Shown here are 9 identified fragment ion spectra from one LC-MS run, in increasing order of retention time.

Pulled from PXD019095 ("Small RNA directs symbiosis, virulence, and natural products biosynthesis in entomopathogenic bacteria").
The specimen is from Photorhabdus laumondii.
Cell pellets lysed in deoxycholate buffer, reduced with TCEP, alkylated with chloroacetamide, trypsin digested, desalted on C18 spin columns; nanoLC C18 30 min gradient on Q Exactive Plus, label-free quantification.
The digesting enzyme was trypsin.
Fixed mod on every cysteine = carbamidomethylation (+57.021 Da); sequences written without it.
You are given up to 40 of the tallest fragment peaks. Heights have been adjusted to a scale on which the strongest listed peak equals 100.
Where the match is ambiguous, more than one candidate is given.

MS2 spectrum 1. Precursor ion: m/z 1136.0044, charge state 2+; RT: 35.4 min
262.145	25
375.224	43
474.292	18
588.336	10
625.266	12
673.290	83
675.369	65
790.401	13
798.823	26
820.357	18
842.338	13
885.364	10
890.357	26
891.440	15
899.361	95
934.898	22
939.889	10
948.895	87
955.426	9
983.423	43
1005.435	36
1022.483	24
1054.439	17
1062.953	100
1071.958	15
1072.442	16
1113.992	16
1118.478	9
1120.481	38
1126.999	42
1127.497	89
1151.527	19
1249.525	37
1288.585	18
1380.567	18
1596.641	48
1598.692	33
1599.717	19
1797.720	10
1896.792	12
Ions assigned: 1062.95 [b(18)^2], 899.36 [b(15)^2], 1127.50 [p-NH3^2], 948.90 [b(16)^2], 673.29 [b(6)], 675.37 [y(6)], 1596.64 [b(13)], 375.22 [y(3)], 983.42 [b(8)], 1127.00 [p-H2O^2], 1120.48 [b(9)], 1249.53 [b(10)], 1005.44 [b(17)^2], 890.36 [b(15)-H2O^2], 798.82 [b(13)^2], 1022.48 [y(9)], 1151.53 [y(10)], 820.36 [b(7)], 474.29 [y(4)], 1288.59 [y(11)], 1380.57 [b(11)], 1054.44 [b(18)-NH3^2], 891.44 [y(8)], 842.34 [b(14)^2], 790.40 [y(7)], 625.27 [b(10)^2], 1896.79 [b(16)], 588.34 [y(5)], 1797.72 [b(15)], 939.89 [b(16)-H2O^2], 955.43 [a(8)]
Best candidate: TREGNDFYHEMTDSNVLDK (0.99)
Mass error: +1.4 ppm

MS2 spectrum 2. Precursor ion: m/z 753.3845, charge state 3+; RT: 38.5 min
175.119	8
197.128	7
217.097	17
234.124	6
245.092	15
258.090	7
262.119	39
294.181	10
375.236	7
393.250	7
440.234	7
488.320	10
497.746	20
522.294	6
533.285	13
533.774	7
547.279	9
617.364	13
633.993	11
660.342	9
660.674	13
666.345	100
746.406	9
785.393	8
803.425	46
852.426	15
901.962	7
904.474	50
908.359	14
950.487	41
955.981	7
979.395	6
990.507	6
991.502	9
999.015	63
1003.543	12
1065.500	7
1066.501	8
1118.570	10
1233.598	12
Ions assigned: 666.35 [y(18)^3], 999.02 [y(18)^2], 904.47 [y(8)], 803.43 [y(7)], 950.49 [y(17)^2], 262.12 [b(2)], 245.09 [b(2)-NH3], 852.43 [y(15)^2], 617.36 [y(5)], 1003.54 [y(9)], 1233.60 [y(11)], 633.99 [y(17)^3], 294.18 [int. PPV], 1118.57 [y(10)], 488.32 [y(4)], 746.41 [y(6)], 175.12 [y(1)], 393.25 [int. PPVV], 197.13 [int. PV], 375.24 [y(3)], 901.96 [y(16)^2], 234.12 [a(2)], 990.51 [y(18)-NH3^2], 522.29 [int. PPVVE]
Best candidate: FNPPVVENKDDVTGEELTVR (0.99)
Mass error: +4.0 ppm

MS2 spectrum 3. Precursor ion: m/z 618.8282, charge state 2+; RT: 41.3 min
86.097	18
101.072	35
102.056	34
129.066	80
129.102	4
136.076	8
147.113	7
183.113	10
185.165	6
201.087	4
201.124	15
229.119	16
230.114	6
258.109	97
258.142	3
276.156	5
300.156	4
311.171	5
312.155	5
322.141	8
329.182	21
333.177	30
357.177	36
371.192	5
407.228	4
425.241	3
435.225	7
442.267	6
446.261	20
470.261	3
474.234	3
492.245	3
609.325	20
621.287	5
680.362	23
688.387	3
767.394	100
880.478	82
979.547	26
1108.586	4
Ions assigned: 767.39 [y(7)], 258.11 [b(3)], 880.48 [y(8)], 129.07 [b(2)], 357.18 [b(4)], 101.07 [a(2)], 102.06 [Imm-E], 333.18 [y(3)], 979.55 [y(9)], 680.36 [y(6)], 329.18 [a(4)], 446.26 [y(4)], 609.33 [y(5)], 86.10 [Imm-L/I], 229.12 [int. EV], 201.12 [int. IS], 183.11 [int. IS-H2O], 136.08 [Imm-Y], 322.14 [int. SAY], 435.23 [int. ISAY], 147.11 [y(1)], 442.27 [a(5)], 230.11 [a(3)], 276.16 [y(2)], 300.16 [int. AEV], 1108.59 [y(10)], 201.09 [int. AE], 129.10 [y(1)-H2O], 470.26 [b(5)], 258.14 [y(2)-H2O]
Best candidate: GAEVISAYLGEK (0.99)
Mass error: +1.7 ppm

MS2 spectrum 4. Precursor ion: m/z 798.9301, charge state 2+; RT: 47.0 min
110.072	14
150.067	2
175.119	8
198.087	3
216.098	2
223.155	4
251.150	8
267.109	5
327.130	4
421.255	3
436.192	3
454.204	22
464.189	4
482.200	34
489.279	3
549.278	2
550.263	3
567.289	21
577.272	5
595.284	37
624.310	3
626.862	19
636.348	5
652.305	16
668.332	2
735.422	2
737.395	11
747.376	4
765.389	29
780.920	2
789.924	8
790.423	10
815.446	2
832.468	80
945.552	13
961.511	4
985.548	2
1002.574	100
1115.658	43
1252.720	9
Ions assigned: 1002.57 [y(9)], 832.47 [y(7)], 1115.66 [y(10)], 595.28 [b(6)], 482.20 [b(5)], 765.39 [b(8)], 454.20 [a(5)], 567.29 [a(6)], 626.86 [y(11)^2], 652.31 [b(7)], 110.07 [Imm-H], 945.55 [y(8)], 737.40 [a(8)], 790.42 [p-NH3^2], 1252.72 [y(11)], 251.15 [int. HL], 789.92 [p-H2O^2], 175.12 [y(1)], 636.35 [y(5)], 577.27 [b(6)-H2O], 267.11 [int. EH], 464.19 [b(5)-H2O], 223.16 [int. HL-CO], 327.13 [b(4)-H2O], 747.38 [b(8)-H2O], 961.51 [b(10)], 489.28 [y(4)], 421.26 [int. HLGL], 624.31 [a(7)], 198.09 [b(3)-H2O], 735.42 [y(6)], 216.10 [b(3)], 985.55 [y(9)-NH3], 815.45 [y(7)-NH3]
Best candidate: GGTEHLGLPVFNTVR (0.99)
Mass error: +2.3 ppm

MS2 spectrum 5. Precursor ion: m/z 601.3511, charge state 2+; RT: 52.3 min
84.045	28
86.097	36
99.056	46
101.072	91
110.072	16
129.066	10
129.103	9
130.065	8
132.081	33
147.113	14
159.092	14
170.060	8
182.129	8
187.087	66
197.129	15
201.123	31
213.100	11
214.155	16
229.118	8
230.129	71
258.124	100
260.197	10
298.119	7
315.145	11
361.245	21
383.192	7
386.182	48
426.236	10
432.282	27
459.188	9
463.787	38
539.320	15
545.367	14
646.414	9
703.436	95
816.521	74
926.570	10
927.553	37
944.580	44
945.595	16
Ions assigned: 258.12 [b(2)], 703.44 [y(7)], 101.07 [Imm-Q], 816.52 [y(8)], 230.13 [a(2)], 386.18 [b(3)], 944.58 [y(9)], 463.79 [y(9)-H2O^2], 927.55 [y(9)-NH3], 86.10 [Imm-L/I], 84.05 [Imm-Q-NH3], 432.28 [y(4)], 361.25 [y(3)], 945.60 [y(9) M+1], 147.11 [y(1)], 159.09 [Imm-W], 545.37 [y(5)], 315.15 [int. WQ], 926.57 [y(9)-H2O], 260.20 [y(2)], 646.41 [y(6)], 129.10 [y(1)-H2O]
Best candidate: AWQIGTIATLK (0.99)
Mass error: +0.8 ppm

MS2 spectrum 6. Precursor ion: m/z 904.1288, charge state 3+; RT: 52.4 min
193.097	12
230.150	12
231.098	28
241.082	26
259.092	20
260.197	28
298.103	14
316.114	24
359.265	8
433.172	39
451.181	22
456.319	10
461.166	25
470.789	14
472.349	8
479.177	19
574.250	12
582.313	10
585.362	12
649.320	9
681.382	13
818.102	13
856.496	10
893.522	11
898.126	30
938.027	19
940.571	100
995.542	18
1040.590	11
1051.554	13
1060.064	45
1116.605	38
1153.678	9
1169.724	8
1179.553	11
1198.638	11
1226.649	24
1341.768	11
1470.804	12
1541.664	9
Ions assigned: 940.57 [y(8)], 1060.06 [y(18)^2], 1116.61 [y(19)^2], 898.13 [p-H2O^3], 231.10 [a(2)], 260.20 [y(2)], 241.08 [b(2)-H2O], 461.17 [b(4)-H2O], 1226.65 [y(21)^2], 316.11 [b(3)], 451.18 [a(4)], 259.09 [b(2)], 479.18 [b(4)], 938.03 [y(16)^2], 995.54 [y(17)^2], 298.10 [b(3)-H2O], 470.79 [y(8)^2], 818.10 [y(21)^3], 681.38 [int. PELELV], 1051.55 [y(18)-NH3^2], 585.36 [y(10)^2], 1470.80 [y(13)], 574.25 [b(5)-H2O], 230.15 [int. TK], 1341.77 [y(12)], 582.31 [int. PELEL], 856.50 [y(15)^2], 1541.66 [b(13)], 359.27 [y(3)], 472.35 [y(4)], 1169.72 [y(10)]
Best candidate: EEGYIEDYKIEGDTKPELELVLK (0.99)
Mass error: +0.3 ppm

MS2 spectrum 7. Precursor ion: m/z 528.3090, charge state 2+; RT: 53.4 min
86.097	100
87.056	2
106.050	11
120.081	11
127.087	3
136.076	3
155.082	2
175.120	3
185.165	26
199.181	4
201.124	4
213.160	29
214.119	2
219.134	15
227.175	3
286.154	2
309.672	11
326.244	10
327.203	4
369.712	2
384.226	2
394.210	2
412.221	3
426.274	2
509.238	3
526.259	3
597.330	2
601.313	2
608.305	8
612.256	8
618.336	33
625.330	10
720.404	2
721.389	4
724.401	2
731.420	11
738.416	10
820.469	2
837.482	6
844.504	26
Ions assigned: 86.10 [Imm-L/I], 213.16 [int. VI], 185.17 [int. VI-CO], 219.13 [y(2)], 106.05 [y(1)], 326.24 [int. IVL], 738.42 [b(8)], 625.33 [b(7)], 608.31 [b(7)-NH3], 837.48 [b(9)], 327.20 [int. NVI], 721.39 [b(8)-NH3], 201.12 [y(2)-H2O], 127.09 [a(2)], 412.22 [b(5)], 526.26 [b(6)], 509.24 [b(6)-NH3], 384.23 [a(5)], 720.40 [b(8)-H2O], 394.21 [b(5)-H2O], 426.27 [int. VNVI], 155.08 [b(2)], 597.33 [a(7)], 214.12 [a(3)], 87.06 [Imm-N]
Best candidate: GPSAVNVIVLS (0.99)
Mass error: +1.1 ppm

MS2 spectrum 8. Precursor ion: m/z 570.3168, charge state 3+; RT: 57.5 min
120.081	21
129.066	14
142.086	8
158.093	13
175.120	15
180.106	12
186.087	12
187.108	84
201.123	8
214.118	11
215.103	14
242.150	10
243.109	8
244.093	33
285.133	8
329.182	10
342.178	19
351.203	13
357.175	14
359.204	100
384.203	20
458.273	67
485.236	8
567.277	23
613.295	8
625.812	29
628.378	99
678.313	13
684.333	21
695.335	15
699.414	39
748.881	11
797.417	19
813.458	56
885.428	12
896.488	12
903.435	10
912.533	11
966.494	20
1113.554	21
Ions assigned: 359.20 [y(3)], 628.38 [y(6)], 458.27 [y(4)], 813.46 [y(8)], 699.41 [y(7)], 244.09 [b(3)], 684.33 [b(7)], 342.18 [y(3)-NH3], 797.42 [b(8)], 175.12 [y(1)], 357.18 [b(4)], 129.07 [b(2)], 158.09 [y(1)-NH3], 896.49 [b(9)], 180.11 [y(3)^2], 186.09 [int. NA], 912.53 [y(9)], 214.12 [int. VN], 242.15 [int. LQ], 329.18 [a(4)], 485.24 [b(5)], 613.30 [b(6)], 243.11 [int. NAG]
Best candidate: GADLQQALVNAGLVPSR (0.99)
Mass error: +1.0 ppm
Likely also present: DVFVHFSAIQSEGFK (3+, m/z 570.96): 215.10 [b(2)], 351.20 [y(3)], 567.28 [y(5)], 695.34 [y(6)], 903.44 [b(8)], 966.49 [y(9)], 1113.55 [y(10)]

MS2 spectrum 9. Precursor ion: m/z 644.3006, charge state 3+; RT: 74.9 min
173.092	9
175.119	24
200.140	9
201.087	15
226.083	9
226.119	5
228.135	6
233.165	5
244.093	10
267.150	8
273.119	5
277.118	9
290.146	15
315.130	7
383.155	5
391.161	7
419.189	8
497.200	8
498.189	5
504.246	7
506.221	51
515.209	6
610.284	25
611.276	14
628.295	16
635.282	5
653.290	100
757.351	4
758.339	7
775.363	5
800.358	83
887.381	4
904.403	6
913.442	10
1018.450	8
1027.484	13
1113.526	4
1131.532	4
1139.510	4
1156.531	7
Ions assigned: 653.29 [y(5)], 800.36 [y(6)], 506.22 [y(4)], 610.28 [b(6)-H2O], 175.12 [y(1)], 628.30 [b(6)], 290.15 [y(2)], 201.09 [b(2)], 1027.48 [y(8)], 244.09 [int. EN], 913.44 [y(7)], 200.14 [int. NL-CO], 173.09 [a(2)], 277.12 [int. FE], 226.08 [int. EN-H2O], 419.19 [y(3)], 497.20 [b(5)-H2O], 1018.45 [b(9)], 504.25 [int. ENLF], 1156.53 [y(9)], 391.16 [int. FEN], 315.13 [int. AEN], 758.34 [b(7)-NH3], 228.14 [int. NL], 515.21 [b(5)], 904.40 [b(8)], 775.36 [b(7)], 383.16 [b(4)-H2O], 273.12 [y(2)-NH3], 635.28 [y(5)-H2O], 498.19 [b(5)-NH3], 1131.53 [b(10)], 757.35 [b(7)-H2O], 887.38 [b(8)-NH3], 1139.51 [y(9)-NH3], 1113.53 [b(10)-H2O]
Best candidate: EAAENLFENLFFSEDR (0.99)
Mass error: +2.8 ppm